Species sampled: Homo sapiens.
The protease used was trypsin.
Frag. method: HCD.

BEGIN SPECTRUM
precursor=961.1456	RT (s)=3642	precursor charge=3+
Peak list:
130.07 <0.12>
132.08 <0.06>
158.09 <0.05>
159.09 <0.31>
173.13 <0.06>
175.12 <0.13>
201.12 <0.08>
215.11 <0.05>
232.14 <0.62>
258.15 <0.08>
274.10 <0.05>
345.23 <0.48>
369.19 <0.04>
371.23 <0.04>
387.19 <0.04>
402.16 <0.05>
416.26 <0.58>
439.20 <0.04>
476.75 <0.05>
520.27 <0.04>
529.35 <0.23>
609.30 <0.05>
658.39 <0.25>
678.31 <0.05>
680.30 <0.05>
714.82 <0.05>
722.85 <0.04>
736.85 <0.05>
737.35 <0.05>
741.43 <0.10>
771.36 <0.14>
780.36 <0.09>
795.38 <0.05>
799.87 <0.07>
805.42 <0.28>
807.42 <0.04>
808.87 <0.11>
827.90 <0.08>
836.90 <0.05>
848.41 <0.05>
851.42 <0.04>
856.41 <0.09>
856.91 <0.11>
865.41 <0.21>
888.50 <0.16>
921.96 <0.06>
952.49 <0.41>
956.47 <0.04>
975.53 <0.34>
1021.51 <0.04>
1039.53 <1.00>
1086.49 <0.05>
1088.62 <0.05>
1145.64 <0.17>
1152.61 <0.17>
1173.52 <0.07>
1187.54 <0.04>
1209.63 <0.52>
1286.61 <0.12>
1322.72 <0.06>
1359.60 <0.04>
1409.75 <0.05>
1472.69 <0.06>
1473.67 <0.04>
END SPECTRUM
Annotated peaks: y1 +R = 175.12, y2 +G = 232.14, y3 +L = 345.23, y4 +A = 416.26, y5 +L = 529.35, y6 +E = 658.39, y7 +M(ox) = 805.42, y8 +F = 952.49, y8++ = 476.75, y9 +S = 1039.53, y9++ = 520.27, y10 +I = 1152.61, y11 +G = 1209.63, y12 +L = 1322.72, y13 +S = 1409.75, b2 +IS = 201.12, b3 +G = 258.15, b6 +EQY = 678.31, b8 +GI = 848.41, b11 +HSD = 1187.54, b12 +V = 1286.61, b13 +W = 1472.69, b13++ = 736.85, b14++ +S = 780.36, b15++ +L = 836.90, b16++ +G = 865.41, b17++ +I = 921.96, y1-NH3 = 158.09, y2-NH3 = 215.11, y7-CH4SO = 741.43, y8-CH4SO = 888.50, y9-CH4SO = 975.53, y9-H2O = 1021.51, y10-CH4SO = 1088.62, y11-CH4SO = 1145.64, b14-H2O++ = 771.36, b15-H2O++ = 827.90, b16-H2O++ = 856.41, b16-NH3++ = 856.91, b18-H2O++ = 956.47, a2 = 173.13, int(SLGI) = 371.23, int(SGEQ) = 402.16, int(HSDV) = 439.20, Imm-W = 159.09, b13++ M+1 = 737.35
ID: ISGEQYGIHSDVWSLGISFM(ox)ELALGR (99%)
Chemical formula: C129H197N33O40S
Calculated mass: 2880.4116 Da
Precursor error: +1.2 ppm
Matched intensity: 89%
Bond coverage: 19 of 25
Protein match: Dual specificity mitogen-activated protein kinase kinase 5 (MAP2K5, Q13163)
Protein's organism: Homo sapiens
Precursor neutral mass: 2880.415 Da
Order taken from the database: I1-S2, E4-Y6, G7-I8, H9-D11